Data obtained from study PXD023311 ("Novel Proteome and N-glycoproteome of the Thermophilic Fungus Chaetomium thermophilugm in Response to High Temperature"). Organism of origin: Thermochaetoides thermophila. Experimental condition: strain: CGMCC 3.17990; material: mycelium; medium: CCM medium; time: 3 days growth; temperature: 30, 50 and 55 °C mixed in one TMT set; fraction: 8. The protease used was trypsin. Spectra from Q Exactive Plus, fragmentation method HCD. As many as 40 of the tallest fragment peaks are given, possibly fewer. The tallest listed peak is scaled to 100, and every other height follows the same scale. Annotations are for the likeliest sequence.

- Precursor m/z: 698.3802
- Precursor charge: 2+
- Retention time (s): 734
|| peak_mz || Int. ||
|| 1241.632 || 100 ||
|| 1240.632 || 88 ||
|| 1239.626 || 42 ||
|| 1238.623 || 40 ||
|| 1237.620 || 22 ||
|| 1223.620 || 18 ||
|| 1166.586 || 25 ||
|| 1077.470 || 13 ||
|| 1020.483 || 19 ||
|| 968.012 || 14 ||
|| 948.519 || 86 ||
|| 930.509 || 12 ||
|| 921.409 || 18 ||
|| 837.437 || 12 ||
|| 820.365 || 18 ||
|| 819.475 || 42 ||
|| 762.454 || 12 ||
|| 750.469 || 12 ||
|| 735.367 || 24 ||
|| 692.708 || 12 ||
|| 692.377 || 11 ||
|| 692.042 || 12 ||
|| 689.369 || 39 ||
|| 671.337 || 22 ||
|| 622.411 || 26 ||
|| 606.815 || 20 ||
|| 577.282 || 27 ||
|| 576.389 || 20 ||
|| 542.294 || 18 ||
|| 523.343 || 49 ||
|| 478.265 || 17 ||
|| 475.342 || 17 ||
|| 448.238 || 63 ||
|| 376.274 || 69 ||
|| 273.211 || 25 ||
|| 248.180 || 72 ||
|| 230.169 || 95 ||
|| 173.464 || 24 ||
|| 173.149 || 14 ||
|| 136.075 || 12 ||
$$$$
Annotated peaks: y1 = 376.274, y2 = 475.342, y3 = 576.389, y5 = 762.454, y6 = 819.475, y7 = 948.519, b1 = 448.238, b2 = 577.282, b5 = 820.365, b6 = 921.409, b7 = 1020.483, y7-H2O = 930.509, prec-H2O++ = 689.369, cleaved tag = 230.169
First choice: (tmt)-W(diox)EGGETVK(tmt)
Confidence in the match: 90%
Precursor error: +0.8 ppm | Explained intensity: 42% | Bond coverage: 6 of 7 | Source protein: Alpha-1,4 glucan phosphorylase (CTHT_0039120, G0S3W5) | Taxon: Chaetomium thermophilum | Neutral mass: 1394.746 Da | Order not shown by the fragments: G4-E5